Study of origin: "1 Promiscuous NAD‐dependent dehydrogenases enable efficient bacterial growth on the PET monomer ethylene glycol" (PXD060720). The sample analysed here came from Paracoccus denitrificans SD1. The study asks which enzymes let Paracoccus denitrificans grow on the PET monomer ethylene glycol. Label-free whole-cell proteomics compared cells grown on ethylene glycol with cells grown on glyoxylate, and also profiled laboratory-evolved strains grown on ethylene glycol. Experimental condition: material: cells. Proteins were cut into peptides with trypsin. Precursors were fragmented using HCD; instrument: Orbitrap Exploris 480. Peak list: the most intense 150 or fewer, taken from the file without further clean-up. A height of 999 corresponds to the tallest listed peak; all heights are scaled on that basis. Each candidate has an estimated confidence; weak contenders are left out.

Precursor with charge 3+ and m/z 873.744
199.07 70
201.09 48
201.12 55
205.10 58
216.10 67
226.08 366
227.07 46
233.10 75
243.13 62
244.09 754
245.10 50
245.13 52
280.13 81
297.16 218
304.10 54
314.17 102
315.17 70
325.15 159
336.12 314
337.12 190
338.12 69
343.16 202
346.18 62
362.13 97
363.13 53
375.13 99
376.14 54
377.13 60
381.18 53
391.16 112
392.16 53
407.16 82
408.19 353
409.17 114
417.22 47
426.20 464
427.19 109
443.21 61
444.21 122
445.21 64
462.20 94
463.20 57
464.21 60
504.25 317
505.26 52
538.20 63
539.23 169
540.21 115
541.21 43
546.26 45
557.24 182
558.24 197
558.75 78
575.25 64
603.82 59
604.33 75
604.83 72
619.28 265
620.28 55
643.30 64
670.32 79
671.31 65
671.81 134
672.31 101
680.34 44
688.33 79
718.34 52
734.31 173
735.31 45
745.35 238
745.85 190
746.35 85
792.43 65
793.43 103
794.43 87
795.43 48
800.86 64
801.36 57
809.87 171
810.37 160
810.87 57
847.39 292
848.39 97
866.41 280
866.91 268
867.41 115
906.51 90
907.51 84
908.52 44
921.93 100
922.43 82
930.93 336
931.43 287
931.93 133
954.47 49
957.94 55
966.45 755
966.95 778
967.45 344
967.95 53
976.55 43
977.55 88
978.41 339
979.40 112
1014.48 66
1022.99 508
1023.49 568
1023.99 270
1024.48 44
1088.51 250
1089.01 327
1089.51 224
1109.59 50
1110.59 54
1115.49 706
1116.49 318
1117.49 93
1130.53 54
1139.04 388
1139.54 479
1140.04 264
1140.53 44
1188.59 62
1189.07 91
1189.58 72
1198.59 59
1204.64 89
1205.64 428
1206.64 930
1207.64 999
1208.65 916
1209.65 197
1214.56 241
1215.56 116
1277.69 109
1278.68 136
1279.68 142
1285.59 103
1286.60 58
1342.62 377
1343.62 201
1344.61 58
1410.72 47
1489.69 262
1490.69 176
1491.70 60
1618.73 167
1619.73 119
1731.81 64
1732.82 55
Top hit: ENVTMLAELEFGAVHMLDDQNSR
Match confidence: very strong, 99%
Chemical formula: C110H175N31O39S2 | Theoretical neutral mass: 2618.2105 Da | Intensity explained: 65% | Bonds covered: 17 of 22 | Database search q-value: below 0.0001 | Protein: Outer membrane protein assembly factor BamA (bamA, A1B971) | Precursor neutral mass: 2618.210 Da | Stretches of unproven order: E1-N2, H15-M16, Q20-R23
Matched peaks: 966.95 (y17^2 13C) | 966.45 (y17^2) | 244.09 (b2) | 1115.49 (y9) | 1023.49 (y18^2 13C) | 1022.99 (y18^2) | 1139.54 (y20^2 13C) | 426.20 (b4-H2O) | 1139.04 (y20^2) | 1342.62 (y12) | 226.08 (b2-H2O) | 967.45 (y17^2 13C2) | 930.93 (y16^2) | 1089.01 (y19^2 13C) | 1116.49 (y9 13C) | 504.25 (y4) | 847.39 (y7) | 931.43 (y16^2 13C) | 866.41 (y15^2) | 1023.99 (y18^2 13C2) | 866.91 (y15^2 13C) | 619.28 (y5) | 1140.04 (y20^2 13C2) | 1489.69 (y13) | 1088.51 (y19^2) | 1214.56 (y10) | 745.35 (y13^2) | 1089.51 (y19^2 13C2) | 343.16 (b3) | 1343.62 (y12 13C) | 558.24 (y9^2) | 745.85 (y13^2 13C) | 557.24 (b5-H2O) | 1490.69 (y13 13C) | 734.31 (y6) | 809.87 (y14^2) | 1618.73 (y14) | 810.37 (y14^2 13C) | 325.15 (b3-H2O) | 671.81 (y12^2) | 931.93 (y16^2 13C2) | 444.21 (b4) | 1619.73 (y14 13C) | 1215.56 (y10 13C) | 867.41 (y15^2 13C2) | 1285.59 (y11) | 672.31 (y12^2 13C) | 921.93 (y16-H2O^2) | 848.39 (y7 13C) | 1117.49 (y9 13C2) | 746.35 (y13^2 13C2) | 922.43 (y16-H2O^2 13C) | 688.33 (b6) | 670.32 (b6-H2O) | 233.10 (internal TM) | 315.17 (a3) | 216.10 (a2) | 1014.48 (y18-NH3^2) | 445.21 (internal MLAE) | 800.86 (y14-H2O^2) | 1731.81 (y15) | 575.25 (b5) | 643.30 (y11^2) | 346.18 (internal TML) | 243.13 (internal EL) | 443.21 (internal AELE) | 1491.70 (y13 13C2) | 205.10 (internal TM-CO) | 1344.61 (y12 13C2) | 1286.60 (y11 13C) | 810.87 (y14^2 13C2) | 801.36 (y14-H2O^2 13C) | 1732.82 (y15 13C) | 620.28 (y5 13C) | 201.12 (internal VT) | 957.94 (y17-NH3^2) | 1130.53 (b10) | 967.95 (y17^2 13C3) | 245.13 (internal ML) | 505.26 (y4 13C) | 245.10 (b2 13C) | 201.09 (internal AE) | 417.22 (internal TMLA) | 227.07 (b2-NH3) | 735.31 (y6 13C) | 1024.48 (y18^2 13C3) | 1140.53 (y20^2 13C3)